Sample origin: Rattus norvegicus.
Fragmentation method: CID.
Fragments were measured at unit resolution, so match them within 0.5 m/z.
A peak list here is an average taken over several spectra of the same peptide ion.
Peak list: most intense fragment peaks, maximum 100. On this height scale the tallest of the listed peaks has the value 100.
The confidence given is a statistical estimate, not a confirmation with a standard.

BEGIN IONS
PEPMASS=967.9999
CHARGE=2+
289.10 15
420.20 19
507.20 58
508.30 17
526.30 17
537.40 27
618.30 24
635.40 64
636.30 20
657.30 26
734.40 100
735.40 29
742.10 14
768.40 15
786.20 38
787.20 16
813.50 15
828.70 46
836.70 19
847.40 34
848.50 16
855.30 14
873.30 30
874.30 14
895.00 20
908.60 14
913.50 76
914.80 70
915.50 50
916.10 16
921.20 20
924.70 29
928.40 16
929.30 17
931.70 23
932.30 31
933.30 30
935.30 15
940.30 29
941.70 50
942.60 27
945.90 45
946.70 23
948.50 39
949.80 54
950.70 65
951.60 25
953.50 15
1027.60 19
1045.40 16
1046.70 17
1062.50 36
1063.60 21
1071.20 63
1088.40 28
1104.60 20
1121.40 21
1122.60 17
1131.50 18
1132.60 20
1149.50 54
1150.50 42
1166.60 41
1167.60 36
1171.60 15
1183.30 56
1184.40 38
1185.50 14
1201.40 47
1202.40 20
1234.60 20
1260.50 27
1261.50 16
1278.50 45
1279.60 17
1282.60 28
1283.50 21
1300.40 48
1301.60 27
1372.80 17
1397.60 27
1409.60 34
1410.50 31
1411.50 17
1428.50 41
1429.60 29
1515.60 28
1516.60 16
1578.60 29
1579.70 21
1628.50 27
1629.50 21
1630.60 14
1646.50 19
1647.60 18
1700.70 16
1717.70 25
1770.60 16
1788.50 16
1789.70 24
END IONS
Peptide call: ALDLLMESNTIVQSMAAK
Reliability: firm
Alternatives: n/a
Mods: none; Calculated mass: 1933.9853 Da; Residues whose order the peaks leave open: L2-L5, A17-K18
Peak labels:
289.10: y3
420.20: y4
507.20: y5
526.30: b5
618.30: y6-NH3
635.40: y6
636.30: y6 iso1
657.30: b6
734.40: y7
735.40: y7 iso1
768.40: b7-H2O
786.20: b7
787.20: b7 iso1
847.40: y8
848.50: y8 iso1
855.30: b8-H2O
873.30: b8
874.30: b8 iso1
932.30: y17²⁺
948.50: y9
1045.40: y10-NH3
1062.50: y10
1063.60: y10 iso1
1088.40: b10
1131.50: y11-H2O
1149.50: y11
1150.50: y11 iso1
1201.40: b11
1202.40: b11 iso1
1260.50: y12-H2O
1261.50: y12-H2O iso1
1278.50: y12
1279.60: y12 iso1
1282.60: b12-H2O
1283.50: b12-H2O iso1
1300.40: b12
1301.60: b12 iso1
1409.60: y13
1410.50: y13 iso1
1428.50: b13
1429.60: b13 iso1
1515.60: b14
1516.60: b14 iso1
1700.70: b16-NH3
1717.70: b16